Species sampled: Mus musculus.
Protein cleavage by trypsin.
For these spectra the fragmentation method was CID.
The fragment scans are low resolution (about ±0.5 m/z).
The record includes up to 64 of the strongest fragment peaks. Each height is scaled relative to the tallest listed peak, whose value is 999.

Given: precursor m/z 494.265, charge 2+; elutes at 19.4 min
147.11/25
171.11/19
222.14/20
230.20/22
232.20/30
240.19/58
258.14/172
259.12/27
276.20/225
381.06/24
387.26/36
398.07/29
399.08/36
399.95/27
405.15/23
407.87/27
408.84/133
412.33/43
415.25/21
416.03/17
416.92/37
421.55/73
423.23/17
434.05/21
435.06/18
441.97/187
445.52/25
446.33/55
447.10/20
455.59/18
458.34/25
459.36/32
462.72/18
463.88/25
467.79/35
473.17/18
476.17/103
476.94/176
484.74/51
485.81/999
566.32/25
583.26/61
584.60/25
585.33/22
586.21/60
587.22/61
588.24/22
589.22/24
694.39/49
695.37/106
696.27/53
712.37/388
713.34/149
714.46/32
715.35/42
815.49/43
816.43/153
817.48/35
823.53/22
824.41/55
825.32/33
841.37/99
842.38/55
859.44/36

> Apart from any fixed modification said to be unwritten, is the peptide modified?
No modifications to list.

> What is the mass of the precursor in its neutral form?
986.515 Da, obtained as 2 × (m/z − 1.00728).

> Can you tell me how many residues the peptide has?
8 residues in total.

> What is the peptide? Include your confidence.
QNRLAEEK
Assignment confidence: almost certain, 98%
Could also be: none in contention

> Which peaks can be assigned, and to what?
147.11 y1
276.20 y2
405.15 y3
476.17 y4
589.22 y5
859.44 y7
399.08 b3
583.26 b5
712.37 b6
841.37 b7
258.14 y2-H2O
566.32 b5-NH3
694.39 b6-H2O
695.37 b6-NH3
824.41 b7-NH3
696.27 b6-NH3+i
713.34 b6+i
825.32 b7-NH3+i

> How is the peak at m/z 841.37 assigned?
Peak at m/z 841.37, assigned b7: the first 7 residues (QNRLAEE), charge 1+.